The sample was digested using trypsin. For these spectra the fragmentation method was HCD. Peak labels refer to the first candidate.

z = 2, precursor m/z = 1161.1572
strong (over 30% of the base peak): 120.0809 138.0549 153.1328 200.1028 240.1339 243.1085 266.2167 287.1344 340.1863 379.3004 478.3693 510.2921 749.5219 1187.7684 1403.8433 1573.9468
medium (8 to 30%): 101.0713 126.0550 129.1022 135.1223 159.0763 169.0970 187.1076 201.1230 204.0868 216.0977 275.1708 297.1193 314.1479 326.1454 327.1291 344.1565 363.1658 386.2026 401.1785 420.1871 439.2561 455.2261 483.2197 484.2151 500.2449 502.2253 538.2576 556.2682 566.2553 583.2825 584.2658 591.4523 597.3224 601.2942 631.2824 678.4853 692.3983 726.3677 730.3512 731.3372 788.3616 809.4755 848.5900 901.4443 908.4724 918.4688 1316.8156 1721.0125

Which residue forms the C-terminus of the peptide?
K = lysine.

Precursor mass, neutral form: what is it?
By the relation M = (m/z − 1.00728) × 2, M is 2320.300 Da.

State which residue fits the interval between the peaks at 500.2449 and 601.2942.
A difference of 101.0493 is observed; it matches threonine (T), residue mass 101.0477.

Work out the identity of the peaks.
y1 +K(+6) 153.1328, y2 +I 266.2167, y3 +I 379.3004, y4 +V 478.3693, y5 +I 591.4523, y6 +S 678.4853, y7 +A 749.5219, y8 +V 848.5900, y11 +PLE 1187.7684, y12 +E 1316.8156, y13 +S 1403.8433, y15 +GI 1573.9468, y16 +F 1721.0125, b2 +VS 187.1076, b4 +AQ 386.2026, b5 +N 500.2449, b6 +T 601.2942, b9 +FGI 918.4688, y1-H2O 135.1223, b2-H2O 169.0970, b3-H2O 240.1339, b5-NH3 483.2197, b6-H2O 583.2825, b6-NH3 584.2658, b7-H2O 730.3512, b7-NH3 731.3372, b8-NH3 788.3616, b9-NH3 901.4443, SA internal 159.0763, AQ internal 200.1028, IS internal 201.1230, NT internal 216.0977, QN internal 243.1085, SAQ internal 287.1344, AQN internal 314.1479, QNT-H2O internal 326.1454, EPL internal 340.1863, QNT internal 344.1565, NTF internal 363.1658, SAQN internal 401.1785, NTFG internal 420.1871, PLEV internal 439.2561, PLEVA internal 510.2921, PLEVAS internal 597.3224, imm. Q 101.0713, imm. F 120.0809

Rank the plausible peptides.
VSAQNTFGISEPLEVASIVIIK(+6) 99%

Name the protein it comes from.
Titin (Ttn, A2ASS6), residues 32587 to 32608.

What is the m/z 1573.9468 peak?
m/z 1573.9468 = y15; the last 15 residues (GISEPLEVASIVIIK), charge 1+.

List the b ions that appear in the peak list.
b2, b4, b5, b6 and b9.

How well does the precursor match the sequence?
Calculated m/z 1161.1565 implies an error of +0.6 ppm.